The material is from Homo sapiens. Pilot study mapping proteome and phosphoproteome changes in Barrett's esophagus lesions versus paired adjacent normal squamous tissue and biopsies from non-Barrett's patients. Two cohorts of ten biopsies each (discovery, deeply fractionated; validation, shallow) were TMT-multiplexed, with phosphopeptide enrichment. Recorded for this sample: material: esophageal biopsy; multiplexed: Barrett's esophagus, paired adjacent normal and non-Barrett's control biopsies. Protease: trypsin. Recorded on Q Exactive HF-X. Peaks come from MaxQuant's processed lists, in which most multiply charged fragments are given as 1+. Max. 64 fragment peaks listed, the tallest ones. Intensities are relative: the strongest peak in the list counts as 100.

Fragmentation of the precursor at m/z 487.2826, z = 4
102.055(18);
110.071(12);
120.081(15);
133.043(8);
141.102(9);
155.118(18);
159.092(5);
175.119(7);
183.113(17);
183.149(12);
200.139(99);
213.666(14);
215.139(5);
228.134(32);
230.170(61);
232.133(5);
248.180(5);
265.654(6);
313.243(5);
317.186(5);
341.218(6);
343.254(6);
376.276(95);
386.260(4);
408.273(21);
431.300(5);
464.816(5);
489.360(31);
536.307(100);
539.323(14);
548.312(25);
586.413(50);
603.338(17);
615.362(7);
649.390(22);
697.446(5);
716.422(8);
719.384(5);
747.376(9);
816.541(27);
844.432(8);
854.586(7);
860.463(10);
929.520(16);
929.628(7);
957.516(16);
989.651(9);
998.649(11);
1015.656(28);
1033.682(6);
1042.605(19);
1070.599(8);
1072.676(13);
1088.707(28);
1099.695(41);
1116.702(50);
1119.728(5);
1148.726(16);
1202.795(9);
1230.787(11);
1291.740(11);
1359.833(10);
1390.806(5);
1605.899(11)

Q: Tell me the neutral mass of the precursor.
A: It is 1945.101 Da, since (m/z − 1.00728) × 4 gives that value.

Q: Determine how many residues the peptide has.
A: Residues: 15.

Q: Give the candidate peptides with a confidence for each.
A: NILGGTVFREPIIC[Carbamidomethyl]K[TMT6plex]
Confidence in the match: 99%
Lower-ranked matches: -

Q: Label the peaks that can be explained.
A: 102.055 = immonium E, 120.081 = immonium F, 133.043 = immonium C(cam), 200.139 = a2, 228.134 = b2, 230.170 = whole tag, 341.218 = b3, 376.276 = y1, 536.307 = y2, 649.390 = y3, 1291.740 = y8, 1390.806 = y9, 1605.899 = y12

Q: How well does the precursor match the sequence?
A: Compared with the calculated m/z (487.2828), the error amounts to -0.5 ppm.

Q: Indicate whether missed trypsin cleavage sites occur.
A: Total missed: 1 (after R9).

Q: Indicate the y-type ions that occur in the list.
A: y1, y2, y3, y8, y9 and y12.